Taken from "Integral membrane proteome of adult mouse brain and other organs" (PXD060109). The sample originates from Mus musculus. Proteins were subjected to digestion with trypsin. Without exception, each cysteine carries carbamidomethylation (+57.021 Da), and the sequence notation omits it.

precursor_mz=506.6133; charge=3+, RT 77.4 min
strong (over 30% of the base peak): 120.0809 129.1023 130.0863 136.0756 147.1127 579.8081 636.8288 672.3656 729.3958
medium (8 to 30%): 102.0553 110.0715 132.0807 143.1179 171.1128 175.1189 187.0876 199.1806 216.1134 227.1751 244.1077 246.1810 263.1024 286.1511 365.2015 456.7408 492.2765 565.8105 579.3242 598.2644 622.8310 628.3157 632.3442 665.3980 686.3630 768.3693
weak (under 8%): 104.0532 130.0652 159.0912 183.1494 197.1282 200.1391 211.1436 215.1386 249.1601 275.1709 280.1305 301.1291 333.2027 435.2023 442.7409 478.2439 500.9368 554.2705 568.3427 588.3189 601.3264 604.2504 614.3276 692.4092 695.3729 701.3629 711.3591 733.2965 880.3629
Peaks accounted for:
y(1): 147.11
y(2): 246.18
b(2): 286.15
b(7)(2+): 456.74
b(9)(2+): 579.81
b(10)(2+): 636.83
b(11)(2+): 686.36
y(1)-18: 129.10
y(1)-17: 130.09
y(11)-18(2+): 672.37
b(4)-17: 554.27
b(10)-17(2+): 628.32
precursor-17(3+): 500.94
internal-PLMVF: 588.32
E immonium: 102.06
M immonium: 104.05
F immonium: 120.08
Top hit: REERPLMVFNVK - good, 90%
Modifications: none; Elemental formula: C67H112N20O18S; Mass error: -0.2 ppm; Explained intensity: 44%; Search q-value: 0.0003; Protein: Protein FAM171A2 (Fam171a2, A2A699); Neutral mass: 1516.818 Da; Residues whose order the peaks leave open: R1-E2, E3-M7, V8-F9